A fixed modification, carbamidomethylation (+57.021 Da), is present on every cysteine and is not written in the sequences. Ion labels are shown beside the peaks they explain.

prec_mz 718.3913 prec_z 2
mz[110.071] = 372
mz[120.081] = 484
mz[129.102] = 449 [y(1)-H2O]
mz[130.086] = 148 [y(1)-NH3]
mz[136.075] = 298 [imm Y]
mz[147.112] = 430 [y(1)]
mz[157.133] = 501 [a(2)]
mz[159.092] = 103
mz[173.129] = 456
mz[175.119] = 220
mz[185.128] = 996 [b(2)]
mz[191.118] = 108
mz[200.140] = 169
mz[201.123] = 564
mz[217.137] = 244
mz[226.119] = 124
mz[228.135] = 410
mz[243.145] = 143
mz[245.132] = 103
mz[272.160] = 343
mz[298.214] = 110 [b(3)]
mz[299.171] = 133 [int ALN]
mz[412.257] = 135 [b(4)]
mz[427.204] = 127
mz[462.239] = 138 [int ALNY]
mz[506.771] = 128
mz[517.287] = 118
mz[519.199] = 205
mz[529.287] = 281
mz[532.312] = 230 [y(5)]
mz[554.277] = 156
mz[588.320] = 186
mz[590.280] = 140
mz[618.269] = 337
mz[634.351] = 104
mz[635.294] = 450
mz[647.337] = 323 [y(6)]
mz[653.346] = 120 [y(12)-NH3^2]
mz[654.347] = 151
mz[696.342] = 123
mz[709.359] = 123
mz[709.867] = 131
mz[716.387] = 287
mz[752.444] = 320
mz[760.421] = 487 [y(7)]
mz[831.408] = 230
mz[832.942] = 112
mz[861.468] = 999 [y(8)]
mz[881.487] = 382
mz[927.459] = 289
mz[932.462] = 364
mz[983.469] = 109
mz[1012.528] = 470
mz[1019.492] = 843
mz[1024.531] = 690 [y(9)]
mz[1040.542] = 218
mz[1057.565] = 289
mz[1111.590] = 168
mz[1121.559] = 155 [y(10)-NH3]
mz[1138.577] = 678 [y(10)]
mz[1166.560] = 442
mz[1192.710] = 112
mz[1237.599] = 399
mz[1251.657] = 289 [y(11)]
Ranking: {"IALNYTLDSANIK": "confident"}
Chemical formula: C64H106N16O21; Share of listed intensity explained: 39%; Backbone bonds with an ion: 8 of 12; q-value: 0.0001; Measured neutral mass: 1434.768 Da; Order taken from the database: I1-A2, S9-I12
Probable second peptide in the scan: SLAFSTDQAGVWR/2 at m/z 719.36, with y(1) 175.12, b(2) 201.12, b(3) 272.16, y(4) 517.29, y(6) 716.39, y(7) 831.41, y(8) 932.46, y(9) 1019.49, y(10) 1166.56, y(11) 1237.60

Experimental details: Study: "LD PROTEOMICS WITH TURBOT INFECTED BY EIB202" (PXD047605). The specimen is from Scophthalmus maximus. Sample details: material: liver lipid droplets; time: 48 hours post-injection; treatment: PBS injection (control). Proteins were digested with trypsin. MS/MS on Q Exactive HF, fragmentation by HCD.